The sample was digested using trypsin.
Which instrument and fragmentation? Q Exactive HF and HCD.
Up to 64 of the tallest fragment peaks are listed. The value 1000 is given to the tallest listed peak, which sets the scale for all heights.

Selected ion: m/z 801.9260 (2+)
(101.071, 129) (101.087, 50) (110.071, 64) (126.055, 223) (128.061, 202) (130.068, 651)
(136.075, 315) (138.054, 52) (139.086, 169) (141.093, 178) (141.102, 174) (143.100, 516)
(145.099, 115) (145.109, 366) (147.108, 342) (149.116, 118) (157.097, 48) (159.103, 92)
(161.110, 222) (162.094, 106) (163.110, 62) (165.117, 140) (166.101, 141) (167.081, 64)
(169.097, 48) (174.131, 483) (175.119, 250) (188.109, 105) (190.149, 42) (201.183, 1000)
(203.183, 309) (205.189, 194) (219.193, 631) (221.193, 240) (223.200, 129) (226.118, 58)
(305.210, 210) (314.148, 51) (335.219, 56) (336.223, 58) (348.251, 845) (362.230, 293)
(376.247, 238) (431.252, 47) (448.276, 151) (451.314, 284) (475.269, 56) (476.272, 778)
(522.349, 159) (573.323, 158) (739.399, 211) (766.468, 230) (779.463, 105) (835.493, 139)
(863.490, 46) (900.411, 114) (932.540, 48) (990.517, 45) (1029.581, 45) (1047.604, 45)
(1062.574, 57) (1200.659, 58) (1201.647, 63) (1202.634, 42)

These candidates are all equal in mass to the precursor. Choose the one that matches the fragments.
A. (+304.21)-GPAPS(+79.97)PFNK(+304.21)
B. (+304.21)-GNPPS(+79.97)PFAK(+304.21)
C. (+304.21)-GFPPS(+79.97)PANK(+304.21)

B = (+304.21)-GNPPS(+79.97)PFAK(+304.21).

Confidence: 0.99
Ion assignments:
305.210 tag ion
362.230 b1
448.276 a2
451.314 y1
476.272 b2
522.349 y2
573.323 b3
739.399 b5-98
766.468 y4
835.493 y5-98
932.540 y6-98